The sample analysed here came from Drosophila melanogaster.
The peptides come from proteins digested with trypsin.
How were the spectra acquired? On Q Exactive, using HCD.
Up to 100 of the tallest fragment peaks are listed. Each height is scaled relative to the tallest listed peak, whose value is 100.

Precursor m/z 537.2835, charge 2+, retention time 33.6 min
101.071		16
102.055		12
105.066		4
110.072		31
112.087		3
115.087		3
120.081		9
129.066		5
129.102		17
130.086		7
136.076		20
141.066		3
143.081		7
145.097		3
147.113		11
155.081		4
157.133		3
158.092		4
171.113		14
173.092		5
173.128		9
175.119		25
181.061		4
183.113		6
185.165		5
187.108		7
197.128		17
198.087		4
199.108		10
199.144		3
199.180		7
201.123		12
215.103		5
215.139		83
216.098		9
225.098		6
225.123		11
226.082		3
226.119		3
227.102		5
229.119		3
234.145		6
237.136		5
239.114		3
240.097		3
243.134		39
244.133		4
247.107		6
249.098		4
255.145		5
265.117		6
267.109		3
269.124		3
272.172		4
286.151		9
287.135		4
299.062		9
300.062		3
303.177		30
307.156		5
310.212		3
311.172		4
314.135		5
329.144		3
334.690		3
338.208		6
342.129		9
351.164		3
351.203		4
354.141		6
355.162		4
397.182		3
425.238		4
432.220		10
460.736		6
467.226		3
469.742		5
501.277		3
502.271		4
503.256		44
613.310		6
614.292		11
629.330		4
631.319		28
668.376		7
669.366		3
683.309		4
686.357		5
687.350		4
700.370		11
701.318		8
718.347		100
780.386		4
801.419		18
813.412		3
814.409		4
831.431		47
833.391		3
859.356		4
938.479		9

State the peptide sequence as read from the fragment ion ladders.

The precursor, m/z 537.2835 with charge state 2+, has neutral mass 1072.552 Da.

y ladder (C-terminus first), start = water + proton (19.018):
y1 175.119: +156.101 = R
y2 303.177: +128.058 = Q
y3 432.220: +129.043 = E
y4 503.256: +71.036 = A
y5 631.319: +128.063 = Q
y6 718.347: +87.028 = S
y7 831.431: +113.084 = L/I
Beyond the last y ion, up to the whole peptide (MH+): 242.13 = possibly E + L/I, or K + N

Result: [242.13 Da]LSQAEQR, incomplete where a mass is shown. I and L are not distinguished.

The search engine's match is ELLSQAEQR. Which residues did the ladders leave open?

The gap of 242.13 is EL, calculated 242.127.
Its calculated mass is 1072.551 Da, and the precursor gives 1072.552.

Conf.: near certain, 99%
Fragment matches:
- imm(Q), 101.07
- a1, 102.06
- imm(R-NH3), 112.09
- y1-NH3, 158.09
- int(LS-CO), 173.13
- y1, 175.12
- int(LS-H2O), 183.11
- int(SQ-H2O), 198.09
- int(LS), 201.12
- a2, 215.14
- int(SQ), 216.10
- b2-H2O, 225.12
- b2, 243.13
- int(SQA-H2O), 269.12
- y2-NH3, 286.15
- int(SQA), 287.14
- y2, 303.18
- y5-H2O^2, 307.16
- int(QAE), 329.14
- b3-H2O, 338.21
- y6-NH3^2, 351.16
- b4-H2O, 425.24
- y3, 432.22
- y4, 503.26
- y5-H2O, 613.31
- y5-NH3, 614.29
- y5, 631.32
- y6-NH3, 701.32
- y6, 718.35
- y7-NH3, 814.41
- y7, 831.43